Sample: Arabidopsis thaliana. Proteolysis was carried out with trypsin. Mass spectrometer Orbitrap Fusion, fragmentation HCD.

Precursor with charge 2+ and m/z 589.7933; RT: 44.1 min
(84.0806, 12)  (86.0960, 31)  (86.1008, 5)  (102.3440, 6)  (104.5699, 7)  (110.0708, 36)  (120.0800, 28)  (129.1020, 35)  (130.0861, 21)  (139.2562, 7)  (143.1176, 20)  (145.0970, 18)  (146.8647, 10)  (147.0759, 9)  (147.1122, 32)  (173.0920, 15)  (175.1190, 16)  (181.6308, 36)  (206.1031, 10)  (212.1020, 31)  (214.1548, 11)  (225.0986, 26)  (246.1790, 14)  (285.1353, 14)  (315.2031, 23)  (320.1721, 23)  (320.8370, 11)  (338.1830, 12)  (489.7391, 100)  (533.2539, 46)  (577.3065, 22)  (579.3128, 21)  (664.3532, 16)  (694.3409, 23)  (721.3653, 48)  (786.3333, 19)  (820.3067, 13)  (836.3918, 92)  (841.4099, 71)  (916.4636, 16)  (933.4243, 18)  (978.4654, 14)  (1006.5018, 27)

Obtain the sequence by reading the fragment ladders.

The 2+ precursor ion, m/z 589.7933, has neutral mass 1177.572 Da.

The y series is read from the C-terminus and starts from water plus a proton (19.018):
y1 147.1122: +128.0944 = K
y2 246.1790: +99.0668 = V
y ion 579.3128: +333.1338 = possibly F + W, or M(+15.99) + W
y ion 694.3409: +115.0281 = D
y ion 841.4099: +147.0690 = F
y ion 978.4654: +137.0555 = H
How far from the last y ion to MH+? 200.11 = possibly L/I + S, or T + V

From a start of one proton (1.007), the b ions read from the N-terminal end:
b ion 338.1830: +337.1757 = a gap that this step does not resolve
b ion 786.3333: +448.1503 = a gap that this step does not resolve
Remaining mass between the last b ion and MH+ - H2O: 374.24 = a gap that this step does not resolve

Joining the ladders at b 786.3333 and y 579.3128: 186.06 = possibly W, or A + D, or E + G
Joining the ladders at b 786.3333 and y 246.1790: 147.07 = F

What the steps support is (200.11 Da)HFD(186.06 Da)FVK; they leave the rest open.

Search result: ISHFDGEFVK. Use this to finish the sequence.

The gap of 200.11 is IS, calculated 200.116.
The gap of 186.06 is GE, calculated 186.064.
The whole peptide comes to 1177.577 Da, against 1177.572 measured.

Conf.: almost certain, 99%
Fragment assignments: Imm-K-NH3 (84.0806), Imm-L/I (86.0960), Imm-H (110.0708), Imm-F (120.0800), y1-H2O+ (129.1020), y1-NH3+ (130.0861), y1+ (147.1122), int. SH (225.0986), y2+ (246.1790), int. HF (285.1353), b3-H2O+ (320.1721), b3+ (338.1830), y8++ (489.7391), y9++ (533.2539), y5+ (579.3128), y6+ (694.3409), b7+ (786.3333), y7+ (841.4099), b8+ (933.4243), y8+ (978.4654)